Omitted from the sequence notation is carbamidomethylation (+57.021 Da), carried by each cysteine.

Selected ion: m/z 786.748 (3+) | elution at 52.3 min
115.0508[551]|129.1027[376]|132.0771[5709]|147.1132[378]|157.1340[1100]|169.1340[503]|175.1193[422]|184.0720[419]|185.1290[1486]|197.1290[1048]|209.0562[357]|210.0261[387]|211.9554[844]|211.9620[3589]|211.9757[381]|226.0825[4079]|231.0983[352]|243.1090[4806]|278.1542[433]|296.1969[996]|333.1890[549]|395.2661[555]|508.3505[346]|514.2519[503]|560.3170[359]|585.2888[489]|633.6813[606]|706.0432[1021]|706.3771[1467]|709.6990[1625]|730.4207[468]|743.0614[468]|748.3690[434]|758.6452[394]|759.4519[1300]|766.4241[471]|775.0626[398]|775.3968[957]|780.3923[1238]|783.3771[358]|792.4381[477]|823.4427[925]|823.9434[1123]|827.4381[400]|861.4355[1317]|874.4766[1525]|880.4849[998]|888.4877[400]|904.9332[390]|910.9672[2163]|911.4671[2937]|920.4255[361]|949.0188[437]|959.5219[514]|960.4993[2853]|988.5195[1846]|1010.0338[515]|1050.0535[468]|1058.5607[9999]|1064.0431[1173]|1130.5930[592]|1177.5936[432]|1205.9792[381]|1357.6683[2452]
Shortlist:
#1 NQPVVVLNHPDADAPEVVSVMK, probability 90%
Modified residues: none; Formula: C103H168N28O33S; Theoretical neutral mass: 2357.2049 Da; Intensity explained: 53%; Bonds covered: 10 of 21; Measured neutral mass: 2357.222 Da
Assignments: 1058.5607 [y20^2], 243.1090 [b2], 226.0825 [b2-NH3], 911.4671 [y17^2 iso1], 960.4993 [y18^2], 1357.6683 [y13], 910.9672 [y17^2], 706.3771 [y20^3 iso1], 861.4355 [y16^2], 197.1290 [int(PV)], 706.0432 [y20^3], 296.1969 [int(PVV)], 775.3968 [b15-H2O^2], 395.2661 [int(PVVV)], 1010.0338 [y19^2], 959.5219 [y9], 169.1340 [int(PV-CO)], 1050.0535 [y20-NH3^2], 278.1542 [y2], 888.4877 [y8], 147.1132 [y1], 129.1027 [y1-H2O], 508.3505 [int(PVVVL)]

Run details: The sample was prepared from Homo sapiens. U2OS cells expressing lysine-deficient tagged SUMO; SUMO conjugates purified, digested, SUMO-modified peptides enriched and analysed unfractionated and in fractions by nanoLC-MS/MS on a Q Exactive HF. Sample details: strain: U2OS; material: cells; method: Q Exactive HF; fraction: F3. Protein digestion was performed with trypsin. Note that fragmentation was by HCD.